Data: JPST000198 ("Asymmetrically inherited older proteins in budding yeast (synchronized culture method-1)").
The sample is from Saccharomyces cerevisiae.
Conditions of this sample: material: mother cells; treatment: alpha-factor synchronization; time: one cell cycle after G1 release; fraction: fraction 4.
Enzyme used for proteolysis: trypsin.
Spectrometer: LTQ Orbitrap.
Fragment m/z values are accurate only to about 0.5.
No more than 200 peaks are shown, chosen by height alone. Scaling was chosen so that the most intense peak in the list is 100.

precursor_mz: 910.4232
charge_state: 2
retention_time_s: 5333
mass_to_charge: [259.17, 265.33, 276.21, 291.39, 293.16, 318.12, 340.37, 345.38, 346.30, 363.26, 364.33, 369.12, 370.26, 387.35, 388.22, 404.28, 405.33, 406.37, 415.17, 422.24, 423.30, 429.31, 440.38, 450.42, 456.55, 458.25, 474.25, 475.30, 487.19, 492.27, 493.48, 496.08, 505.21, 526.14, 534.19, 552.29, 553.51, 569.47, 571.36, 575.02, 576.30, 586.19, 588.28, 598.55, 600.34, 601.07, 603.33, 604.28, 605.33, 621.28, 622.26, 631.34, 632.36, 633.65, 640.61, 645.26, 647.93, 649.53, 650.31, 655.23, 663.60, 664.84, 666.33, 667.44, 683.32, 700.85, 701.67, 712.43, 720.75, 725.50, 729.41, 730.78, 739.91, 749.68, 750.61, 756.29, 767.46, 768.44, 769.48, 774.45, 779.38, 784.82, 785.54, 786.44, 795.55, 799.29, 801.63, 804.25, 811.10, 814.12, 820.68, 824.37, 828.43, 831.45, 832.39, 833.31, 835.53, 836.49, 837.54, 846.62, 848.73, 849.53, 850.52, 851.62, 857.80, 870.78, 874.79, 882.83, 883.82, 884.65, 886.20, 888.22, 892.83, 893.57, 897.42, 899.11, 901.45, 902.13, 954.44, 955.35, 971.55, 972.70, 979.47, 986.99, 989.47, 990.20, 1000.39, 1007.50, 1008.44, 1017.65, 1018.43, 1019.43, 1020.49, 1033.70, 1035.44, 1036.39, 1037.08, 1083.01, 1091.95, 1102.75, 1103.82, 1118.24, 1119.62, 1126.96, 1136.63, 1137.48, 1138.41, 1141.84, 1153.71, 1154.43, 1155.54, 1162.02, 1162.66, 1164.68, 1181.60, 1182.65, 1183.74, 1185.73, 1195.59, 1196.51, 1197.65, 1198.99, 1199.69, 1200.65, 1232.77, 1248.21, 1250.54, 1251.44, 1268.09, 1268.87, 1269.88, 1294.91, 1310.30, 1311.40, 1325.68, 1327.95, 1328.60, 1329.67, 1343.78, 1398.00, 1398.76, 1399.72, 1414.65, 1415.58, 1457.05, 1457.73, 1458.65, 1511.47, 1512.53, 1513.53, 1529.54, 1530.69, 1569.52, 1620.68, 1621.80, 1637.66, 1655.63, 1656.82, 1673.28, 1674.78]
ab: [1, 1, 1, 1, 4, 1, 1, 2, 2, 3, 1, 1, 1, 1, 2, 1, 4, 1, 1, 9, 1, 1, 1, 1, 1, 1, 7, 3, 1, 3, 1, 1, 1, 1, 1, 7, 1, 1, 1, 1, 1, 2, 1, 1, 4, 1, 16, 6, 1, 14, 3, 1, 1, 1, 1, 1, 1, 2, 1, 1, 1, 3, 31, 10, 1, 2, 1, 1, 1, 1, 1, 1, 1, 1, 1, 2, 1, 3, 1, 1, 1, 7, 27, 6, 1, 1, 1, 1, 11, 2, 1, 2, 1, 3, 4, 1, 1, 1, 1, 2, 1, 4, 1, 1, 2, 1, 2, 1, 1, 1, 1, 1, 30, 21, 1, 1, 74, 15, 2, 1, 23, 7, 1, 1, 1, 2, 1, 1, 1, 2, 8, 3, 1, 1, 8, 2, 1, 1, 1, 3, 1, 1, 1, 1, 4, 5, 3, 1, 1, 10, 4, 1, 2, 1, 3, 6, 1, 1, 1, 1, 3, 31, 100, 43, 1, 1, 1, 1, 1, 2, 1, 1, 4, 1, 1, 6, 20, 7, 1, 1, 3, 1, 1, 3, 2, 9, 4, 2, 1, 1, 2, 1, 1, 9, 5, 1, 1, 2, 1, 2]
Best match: QAYEEPMWLNFNGSK[+6.0201]
ID confidence: confident
Modifications: a heavy SILAC label on K15
Monoisotopic mass: 1818.8342 Da
Precursor error: -1.3 ppm
Backbone bonds with an ion: 6 of 14
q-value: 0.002
Order taken from the database: Q1-A2, P6-M7, L9-K15
Fragment annotation: b3-NH3 346.30; b3 363.26; b3 isotope 364.33; b4-H2O 474.25; b4 492.27; y10 2+ 600.34; b5-H2O 603.33; b5 621.28; b5 isotope 622.26; y11 2+ 664.84; y7-NH3 768.44; y7-NH3 isotope 769.48; y7 785.54; y7 isotope 786.44; y13 2+ 811.10; b7-H2O 831.45; b7-NH3 832.39; b7-NH3 isotope 833.31; b7 849.53; b7 isotope 850.52; precursor-H2O 2+ 901.45; y8 971.55; y8 isotope 972.70; b8-NH3 1018.43; b8-NH3 isotope 1019.43; b8 1035.44; b8 isotope 1036.39; y10-H2O 1181.60; y10-NH3 1182.65; y10-NH3 isotope 1183.74; y10 1199.69; y10 isotope 1200.65; y11 1328.60; y11 isotope 1329.67; y12 1457.73; y12 isotope 1458.65; y13 1620.68; y13 isotope 1621.80